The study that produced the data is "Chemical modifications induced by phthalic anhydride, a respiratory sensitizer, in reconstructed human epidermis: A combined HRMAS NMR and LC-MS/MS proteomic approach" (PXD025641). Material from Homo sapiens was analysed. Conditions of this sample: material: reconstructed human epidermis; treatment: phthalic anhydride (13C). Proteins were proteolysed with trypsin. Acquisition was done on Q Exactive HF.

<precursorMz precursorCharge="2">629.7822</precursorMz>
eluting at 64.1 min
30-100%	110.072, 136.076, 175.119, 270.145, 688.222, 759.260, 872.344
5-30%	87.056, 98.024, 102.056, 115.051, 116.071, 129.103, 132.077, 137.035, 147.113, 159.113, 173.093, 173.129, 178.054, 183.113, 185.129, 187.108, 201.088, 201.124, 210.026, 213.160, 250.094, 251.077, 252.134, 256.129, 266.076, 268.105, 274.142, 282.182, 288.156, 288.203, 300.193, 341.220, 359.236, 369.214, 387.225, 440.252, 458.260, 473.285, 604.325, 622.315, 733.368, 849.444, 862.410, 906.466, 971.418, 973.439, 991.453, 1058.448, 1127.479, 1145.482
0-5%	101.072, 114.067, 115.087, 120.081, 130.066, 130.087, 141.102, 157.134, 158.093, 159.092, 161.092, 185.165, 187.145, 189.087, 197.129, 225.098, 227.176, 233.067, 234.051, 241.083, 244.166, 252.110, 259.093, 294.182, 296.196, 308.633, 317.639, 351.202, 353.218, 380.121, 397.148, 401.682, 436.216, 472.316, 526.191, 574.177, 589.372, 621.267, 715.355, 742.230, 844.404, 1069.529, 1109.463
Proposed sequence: NH[Oxidation]EEEMNALR (prob. 40%)
Neutral mass: 1257.550 Da
What each peak is: a1 87.056 | immonium E 102.056 | immonium H 110.072 | y1-NH3 158.093 | y1 175.119 | b2-H2O 250.094 | b2-NH3 251.077 | b2 268.105 | y2 288.203 | b3-NH3 380.121 | b3 397.148 | y4 473.285 | b4 526.191 | y5 604.325 | prec-NH3 2+ 621.267 | y6-H2O 715.355 | y6 733.368 | y7-H2O 844.404 | y7 862.410 | y8-H2O 973.439 | y8 991.453 | y9-NH3 1127.479